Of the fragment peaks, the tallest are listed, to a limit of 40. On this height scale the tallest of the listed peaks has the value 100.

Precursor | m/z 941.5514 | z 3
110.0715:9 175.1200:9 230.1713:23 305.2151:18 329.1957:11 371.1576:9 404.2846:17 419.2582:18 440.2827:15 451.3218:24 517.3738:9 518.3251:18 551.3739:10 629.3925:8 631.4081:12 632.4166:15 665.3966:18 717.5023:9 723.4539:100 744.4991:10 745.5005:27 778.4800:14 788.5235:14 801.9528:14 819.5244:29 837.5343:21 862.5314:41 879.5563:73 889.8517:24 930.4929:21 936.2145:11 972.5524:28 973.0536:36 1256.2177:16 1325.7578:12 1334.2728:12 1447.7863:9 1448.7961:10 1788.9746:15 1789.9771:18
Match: (tmtpro)-NVFIIGATNRPDIIDPAILRPGR - 0.90
Elemental formula: C121[13C]7H213N35[15N]2O34
Monoisotopic mass: 2821.6251 Da
Precursor error: +2.6 ppm
Matched intensity: 39%
Backbone bonds with an ion: 8 of 22
Protein: Transitional endoplasmic reticulum ATPase (Vcp, Q01853)
Protein's organism: Mus musculus
Observed mass: 2821.632 Da
Peak annotations: 879.5563 = y8 | 862.5314 = y8-17 | 973.0536 = b15^2+ isotope | 972.5524 = b15^2+ | 518.3251 = b2 | 305.2151 = tag ion | 665.3966 = b3 | 419.2582 = b1 | 440.2827 = y8^2+ | 801.9528 = b12^2+ | 778.4800 = b4 | 329.1957 = y3 | 175.1200 = y1

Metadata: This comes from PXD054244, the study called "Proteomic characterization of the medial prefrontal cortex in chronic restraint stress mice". The sample analysed here came from Mus musculus. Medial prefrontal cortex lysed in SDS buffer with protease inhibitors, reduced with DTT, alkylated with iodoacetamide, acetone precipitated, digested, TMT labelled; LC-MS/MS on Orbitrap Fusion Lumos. Recorded for this sample: material: medial prefrontal cortex. Protease used: trypsin. Measurements were performed with Orbitrap Fusion Lumos as the instrument.